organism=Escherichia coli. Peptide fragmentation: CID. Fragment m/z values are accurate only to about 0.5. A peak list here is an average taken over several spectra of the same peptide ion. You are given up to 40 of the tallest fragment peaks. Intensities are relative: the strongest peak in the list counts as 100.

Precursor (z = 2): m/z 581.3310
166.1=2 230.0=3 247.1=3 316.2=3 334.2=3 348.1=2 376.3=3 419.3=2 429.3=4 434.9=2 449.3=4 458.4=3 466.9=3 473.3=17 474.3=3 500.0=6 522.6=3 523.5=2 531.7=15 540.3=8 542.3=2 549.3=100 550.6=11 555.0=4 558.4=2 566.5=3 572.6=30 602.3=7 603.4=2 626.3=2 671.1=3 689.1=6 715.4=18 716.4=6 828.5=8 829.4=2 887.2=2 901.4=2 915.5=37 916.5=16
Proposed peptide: VM[Oxidation]SLLEPTKK
ID confidence: 99%
Chemical formula: C51H92N12O16S
Theoretical neutral mass: 1160.6475 Da
Intensity explained: 52%
Bonds covered: 7 of 9
From protein: Tryptophan--tRNA ligase (trpS, P00954)
Taxon: Escherichia coli
Peak identities:
166.1=2(?) 230.0=3(?) 247.1=3(b2) 316.2=3(b3-H2O) 334.2=3(b3) 348.1=2(?) 376.3=3(y3) 419.3=2(?) 429.3=4(b4-H2O) 434.9=2(?) 449.3=4(?) 458.4=3(y8++) 466.9=3(?) 473.3=17(y4) 474.3=3(y4 13C) 500.0=6(?) 522.6=3(?) 523.5=2(?) 531.7=15(y9++) 540.3=8(?) 542.3=2(b5-H2O) 549.3=100(?) 550.6=11(?) 555.0=4(?) 558.4=2(?) 566.5=3(?) 572.6=30(precursor-H2O++) 602.3=7(y5) 603.4=2(y5 13C) 626.3=2(?) 671.1=3(?) 689.1=6(?) 715.4=18(y6) 716.4=6(y6 13C) 828.5=8(y7) 829.4=2(y7 13C) 887.2=2(?) 901.4=2(?) 915.5=37(y8) 916.5=16(y8 13C)